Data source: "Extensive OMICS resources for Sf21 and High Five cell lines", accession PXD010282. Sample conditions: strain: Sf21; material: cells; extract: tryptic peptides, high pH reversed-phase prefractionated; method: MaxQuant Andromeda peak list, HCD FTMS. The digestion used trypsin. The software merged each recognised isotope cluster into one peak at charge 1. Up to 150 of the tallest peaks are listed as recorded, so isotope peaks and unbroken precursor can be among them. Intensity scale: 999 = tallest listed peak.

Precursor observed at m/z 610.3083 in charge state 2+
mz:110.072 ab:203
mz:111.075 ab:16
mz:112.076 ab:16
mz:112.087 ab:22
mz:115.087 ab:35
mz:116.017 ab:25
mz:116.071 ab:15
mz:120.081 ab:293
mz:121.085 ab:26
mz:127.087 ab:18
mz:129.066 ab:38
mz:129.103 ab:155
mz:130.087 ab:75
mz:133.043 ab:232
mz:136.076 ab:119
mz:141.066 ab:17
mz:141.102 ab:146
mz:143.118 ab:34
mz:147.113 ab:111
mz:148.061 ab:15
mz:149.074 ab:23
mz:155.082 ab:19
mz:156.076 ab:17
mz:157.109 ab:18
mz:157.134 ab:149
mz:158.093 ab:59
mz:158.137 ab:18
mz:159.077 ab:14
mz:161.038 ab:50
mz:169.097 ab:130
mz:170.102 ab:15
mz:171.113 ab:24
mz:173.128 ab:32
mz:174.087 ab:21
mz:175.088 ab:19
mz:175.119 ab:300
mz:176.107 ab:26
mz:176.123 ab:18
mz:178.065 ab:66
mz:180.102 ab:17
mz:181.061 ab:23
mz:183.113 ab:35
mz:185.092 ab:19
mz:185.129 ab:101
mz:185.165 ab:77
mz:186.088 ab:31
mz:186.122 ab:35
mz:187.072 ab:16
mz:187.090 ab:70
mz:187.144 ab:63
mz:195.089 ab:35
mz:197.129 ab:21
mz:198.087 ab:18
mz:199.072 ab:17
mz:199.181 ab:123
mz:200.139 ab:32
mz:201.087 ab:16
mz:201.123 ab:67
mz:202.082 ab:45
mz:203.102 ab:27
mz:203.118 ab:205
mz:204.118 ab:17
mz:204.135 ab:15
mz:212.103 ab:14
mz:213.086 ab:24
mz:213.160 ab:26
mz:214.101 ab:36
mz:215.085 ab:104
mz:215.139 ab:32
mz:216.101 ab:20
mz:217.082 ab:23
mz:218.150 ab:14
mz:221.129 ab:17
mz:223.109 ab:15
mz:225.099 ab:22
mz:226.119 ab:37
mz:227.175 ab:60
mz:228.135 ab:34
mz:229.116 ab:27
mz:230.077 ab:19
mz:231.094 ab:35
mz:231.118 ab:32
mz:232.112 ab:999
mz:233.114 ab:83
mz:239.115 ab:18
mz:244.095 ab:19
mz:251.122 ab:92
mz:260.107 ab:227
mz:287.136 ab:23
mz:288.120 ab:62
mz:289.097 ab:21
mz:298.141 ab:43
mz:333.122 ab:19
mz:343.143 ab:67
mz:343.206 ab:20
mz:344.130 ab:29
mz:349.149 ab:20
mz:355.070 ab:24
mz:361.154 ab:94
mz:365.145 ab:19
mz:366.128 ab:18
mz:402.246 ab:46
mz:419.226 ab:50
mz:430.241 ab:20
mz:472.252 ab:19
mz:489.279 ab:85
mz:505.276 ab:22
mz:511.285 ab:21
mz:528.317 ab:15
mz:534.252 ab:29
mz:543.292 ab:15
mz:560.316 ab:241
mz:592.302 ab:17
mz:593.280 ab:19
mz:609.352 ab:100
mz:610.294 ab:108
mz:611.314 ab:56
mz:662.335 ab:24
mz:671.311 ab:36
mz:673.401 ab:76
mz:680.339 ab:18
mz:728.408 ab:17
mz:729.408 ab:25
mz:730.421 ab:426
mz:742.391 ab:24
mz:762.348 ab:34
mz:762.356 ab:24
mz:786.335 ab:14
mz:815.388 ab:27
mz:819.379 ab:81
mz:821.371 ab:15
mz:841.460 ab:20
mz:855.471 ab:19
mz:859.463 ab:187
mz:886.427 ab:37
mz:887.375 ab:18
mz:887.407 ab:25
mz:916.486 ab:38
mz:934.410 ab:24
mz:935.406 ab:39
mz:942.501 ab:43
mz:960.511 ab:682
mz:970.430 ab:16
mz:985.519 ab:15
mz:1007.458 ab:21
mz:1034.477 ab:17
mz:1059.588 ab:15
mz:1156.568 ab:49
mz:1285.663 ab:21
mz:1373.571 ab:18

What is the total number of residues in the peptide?
12 residues in total.

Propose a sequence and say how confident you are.
C[+57.0215]VTEGIASGAVR
ID confidence: confident, 99%

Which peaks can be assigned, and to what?
112.087 is immonium R-NH3; 129.066 is GA internal; 133.043 is a1; 141.066 is AS-H2O internal; 143.118 is GI-CO internal; 157.109 is y1-H2O; 157.134 is IA-CO internal; 158.093 is y1-NH3; 158.137 is IA-CO internal iso1; 159.077 is AS internal; 171.113 is GI internal; 173.128 is VT-CO internal; 175.119 is y1; 176.123 is y1 iso1; 183.113 is VT-H2O internal; 185.129 is IA internal; 187.072 is EG internal; 201.123 is VT internal; 228.135 is GAV internal; 232.112 is a2; 233.114 is a2 iso1; 260.107 is b2; 287.136 is ASGA internal; 288.120 is TEG internal; 343.143 is b3-H2O; 361.154 is b3; 402.246 is y4; 430.241 is y9^2; 472.252 is y5-NH3; 489.279 is y5; 543.292 is y6-NH3; 560.316 is y6; 673.401 is y7; 730.421 is y8; 841.460 is y9-H2O; 859.463 is y9; 942.501 is y10-H2O; 960.511 is y10; 1059.588 is y11